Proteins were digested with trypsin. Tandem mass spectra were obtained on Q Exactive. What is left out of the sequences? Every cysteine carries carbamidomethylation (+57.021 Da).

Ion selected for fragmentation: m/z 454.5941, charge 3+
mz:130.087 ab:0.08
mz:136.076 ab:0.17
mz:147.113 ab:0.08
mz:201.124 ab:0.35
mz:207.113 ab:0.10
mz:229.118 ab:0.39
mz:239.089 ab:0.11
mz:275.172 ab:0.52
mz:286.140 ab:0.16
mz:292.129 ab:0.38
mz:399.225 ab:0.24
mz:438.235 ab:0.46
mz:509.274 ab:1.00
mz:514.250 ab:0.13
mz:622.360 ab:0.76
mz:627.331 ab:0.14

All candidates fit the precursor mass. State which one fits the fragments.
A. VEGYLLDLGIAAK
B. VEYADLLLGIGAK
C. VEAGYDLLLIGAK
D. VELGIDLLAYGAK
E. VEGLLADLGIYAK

Result: D, VELGIDLLAYGAK. The number of matched b and y ions is 3 for A, 3 for B, 3 for C, 8 for D and 4 for E.

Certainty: near certain, 99%
Annotated peaks:
147.11 y1
275.17 y3
438.24 y4
509.27 y5
622.36 y6
229.12 b2
399.23 b4
627.33 b6
130.09 y1-NH3
201.12 a2
286.14 int GID
292.13 int AYG
136.08 Y immonium